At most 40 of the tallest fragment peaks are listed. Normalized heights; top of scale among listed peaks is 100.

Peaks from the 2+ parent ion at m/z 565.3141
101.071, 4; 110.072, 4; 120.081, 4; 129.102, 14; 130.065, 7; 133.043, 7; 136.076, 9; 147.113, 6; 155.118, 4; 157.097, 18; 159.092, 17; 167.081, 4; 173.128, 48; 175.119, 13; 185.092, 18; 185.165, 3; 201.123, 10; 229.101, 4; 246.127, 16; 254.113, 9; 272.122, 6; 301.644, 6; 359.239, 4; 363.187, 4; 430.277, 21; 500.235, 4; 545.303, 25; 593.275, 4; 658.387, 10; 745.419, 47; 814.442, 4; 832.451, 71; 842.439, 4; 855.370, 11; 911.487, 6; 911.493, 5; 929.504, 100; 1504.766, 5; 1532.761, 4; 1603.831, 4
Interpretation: SLPSSIDAAIR
Probability: 0.99
PTMs: none; Calculated mass: 1128.6139 Da; Precursor error: -0.2 ppm; Bonds covered: 8 of 10; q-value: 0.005; From protein: Matrix metalloproteinase-18-like (LOC108699276, A0A1L8FB35); Neutral mass: 1128.614 Da
Annotated peaks:
101.071, 4 <unassigned>; 110.072, 4 <unassigned>; 120.081, 4 <unassigned>; 129.102, 14 <unassigned>; 130.065, 7 <unassigned>; 133.043, 7 <unassigned>; 136.076, 9 <unassigned>; 147.113, 6 <unassigned>; 155.118, 4 <unassigned>; 157.097, 18 <int(PS-CO)>; 159.092, 17 <unassigned>; 167.081, 4 <int(PS-H2O)>; 173.128, 48 <a2>; 175.119, 13 <y1>; 185.092, 18 <int(PS)>; 185.165, 3 <unassigned>; 201.123, 10 <b2>; 229.101, 4 <unassigned>; 246.127, 16 <unassigned>; 254.113, 9 <int(PSS-H2O)>; 272.122, 6 <int(PSS)>; 301.644, 6 <unassigned>; 359.239, 4 <y3>; 363.187, 4 <unassigned>; 430.277, 21 <y4>; 500.235, 4 <int(PSSID)>; 545.303, 25 <y5>; 593.275, 4 <unassigned>; 658.387, 10 <y6>; 745.419, 47 <y7>; 814.442, 4 <y8-H2O>; 832.451, 71 <y8>; 842.439, 4 <unassigned>; 855.370, 11 <unassigned>; 911.487, 6 <unassigned>; 911.493, 5 <y9-H2O>; 929.504, 100 <y9>; 1504.766, 5 <unassigned>; 1532.761, 4 <unassigned>; 1603.831, 4 <unassigned>

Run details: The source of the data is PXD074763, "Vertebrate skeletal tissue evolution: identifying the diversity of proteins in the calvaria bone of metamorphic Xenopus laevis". The sample analysed here came from Xenopus laevis. Sample details: material: calvaria bone (frontoparietal); time: stage NF60 (metamorphic tadpole). Protein digestion was performed with trypsin. Run on Q Exactive HF-X. The peak lists were processed by MaxQuant, which moves fragments of known charge to their 1+ m/z.